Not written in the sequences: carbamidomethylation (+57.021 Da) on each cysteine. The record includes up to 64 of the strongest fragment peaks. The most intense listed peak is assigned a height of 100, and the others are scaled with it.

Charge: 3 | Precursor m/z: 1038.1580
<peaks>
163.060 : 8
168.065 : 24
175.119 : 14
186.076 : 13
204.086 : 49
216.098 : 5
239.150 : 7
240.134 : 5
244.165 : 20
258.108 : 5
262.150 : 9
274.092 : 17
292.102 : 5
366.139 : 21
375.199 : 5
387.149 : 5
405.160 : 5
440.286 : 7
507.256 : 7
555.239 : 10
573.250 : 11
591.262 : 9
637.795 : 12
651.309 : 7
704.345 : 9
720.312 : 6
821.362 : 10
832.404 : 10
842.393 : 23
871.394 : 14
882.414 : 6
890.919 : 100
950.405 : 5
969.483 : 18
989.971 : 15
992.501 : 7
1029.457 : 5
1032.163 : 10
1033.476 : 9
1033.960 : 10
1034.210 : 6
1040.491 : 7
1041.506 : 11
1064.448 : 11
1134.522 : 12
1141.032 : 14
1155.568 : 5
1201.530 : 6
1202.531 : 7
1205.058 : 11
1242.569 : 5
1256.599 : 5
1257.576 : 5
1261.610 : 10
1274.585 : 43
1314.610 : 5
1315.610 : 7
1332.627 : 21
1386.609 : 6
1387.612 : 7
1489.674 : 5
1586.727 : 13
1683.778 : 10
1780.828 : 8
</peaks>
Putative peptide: SSTESVIQSNTPTPPPSQPLNETAEEESR
Confidence in the match: 99%
Other possibilities: -
Molecular formula: C128H206N36O54
Matched intensity: 58%
Bond coverage: 17 of 28
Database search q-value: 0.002
Measured neutral mass: 3111.452 Da
Residues the ladder does not order: S1-E4, S5-V6, S9-N10, P12-T13, S17-Q18, P19-L20, A24-E27
Peak assignments: 175.119 y1, 216.098 internal QS, 258.108 b3-H2O, 262.150 y2, 387.149 b4-H2O, 405.160 b4, 507.256 internal PPPSQ, 573.250 b6-H2O, 591.262 b6, 637.795 y11²⁺, 704.345 b7, 720.312 y6, 821.362 y7, 832.404 b8, 842.393 y15²⁺, 882.414 y16-NH3²⁺, 890.919 y16²⁺, 950.405 y8, 989.971 y18²⁺, 1033.476 b10, 1040.491 y19²⁺, 1064.448 y9, 1134.522 b11, 1141.032 y21²⁺, 1205.058 y22²⁺, 1261.610 y23²⁺, 1274.585 y11, 1314.610 b13-H2O, 1315.610 b13-NH3, 1332.627 b13, 1489.674 y13, 1586.727 y14, 1683.778 y15, 1780.828 y16

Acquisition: Proteins digested either in solution (ISD) or by protein aggregation capture (PAC); optional plasma pretreatments coded SMSC and RPR; LC-MS/MS proteomics. The proteins underwent trypsin digestion. Note that fragmentation was by HCD.